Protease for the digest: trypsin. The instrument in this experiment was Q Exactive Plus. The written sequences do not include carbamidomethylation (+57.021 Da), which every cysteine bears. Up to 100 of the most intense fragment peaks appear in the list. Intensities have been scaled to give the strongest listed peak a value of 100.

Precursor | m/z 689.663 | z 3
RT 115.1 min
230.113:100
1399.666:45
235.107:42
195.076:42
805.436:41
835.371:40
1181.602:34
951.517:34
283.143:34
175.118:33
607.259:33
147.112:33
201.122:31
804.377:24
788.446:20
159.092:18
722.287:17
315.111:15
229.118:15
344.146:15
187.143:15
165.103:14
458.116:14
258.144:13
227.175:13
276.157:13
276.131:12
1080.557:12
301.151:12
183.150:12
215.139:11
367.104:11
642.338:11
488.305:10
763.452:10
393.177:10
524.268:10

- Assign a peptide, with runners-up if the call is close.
  1) TQYFQSMTEYGKDLVEK, probability 99%

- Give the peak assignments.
  230.11 (b2), 1399.67 (y12), 1181.60 (y10), 951.52 (y8), 147.11 (y1), 788.45 (y7), 258.14 (y2-H2O), 276.16 (y2), 1080.56 (y9), 301.15 (int(GKD)), 488.31 (y4), 393.18 (b3)